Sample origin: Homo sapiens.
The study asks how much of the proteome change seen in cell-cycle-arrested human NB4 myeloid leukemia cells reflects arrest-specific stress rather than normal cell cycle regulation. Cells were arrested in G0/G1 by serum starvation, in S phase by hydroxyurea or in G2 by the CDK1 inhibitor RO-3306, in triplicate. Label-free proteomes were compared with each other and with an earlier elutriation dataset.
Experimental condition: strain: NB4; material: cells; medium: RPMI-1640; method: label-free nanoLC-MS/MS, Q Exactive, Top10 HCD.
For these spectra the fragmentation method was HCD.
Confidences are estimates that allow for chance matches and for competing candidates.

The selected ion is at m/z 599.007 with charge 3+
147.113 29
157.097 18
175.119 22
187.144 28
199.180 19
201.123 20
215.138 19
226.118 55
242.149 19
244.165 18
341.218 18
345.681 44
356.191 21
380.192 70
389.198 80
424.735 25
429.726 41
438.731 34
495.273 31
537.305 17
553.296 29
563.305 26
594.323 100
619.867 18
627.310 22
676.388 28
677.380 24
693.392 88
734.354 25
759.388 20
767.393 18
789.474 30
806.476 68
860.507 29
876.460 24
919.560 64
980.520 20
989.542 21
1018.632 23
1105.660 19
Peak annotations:
594.323	y6
693.392	y7
389.198	b7++
380.192	b7-H2O++
806.476	y8
919.560	y9
226.118	b2
345.681	b6++
429.726	b8-H2O++
438.731	b8++
495.273	b9++
553.296	b5
147.113	y1
876.460	b8
1018.632	y10
989.542	b9
1105.660	y11
242.149	internal QL
341.218	internal QLV
157.097	internal VG
537.305	y5
Peptide: PQLVDHSVLLVGFGSVK (confident, 99%)
Formula: C83H135N21O23
Calculated mass: 1794.0040 Da
Matched intensity: 68%
Protein match: Cathepsin W (CTSW, P56202)
Species: Homo sapiens
Order not fixed by the main ion series: P1-Q2, L3-D5, F13-V16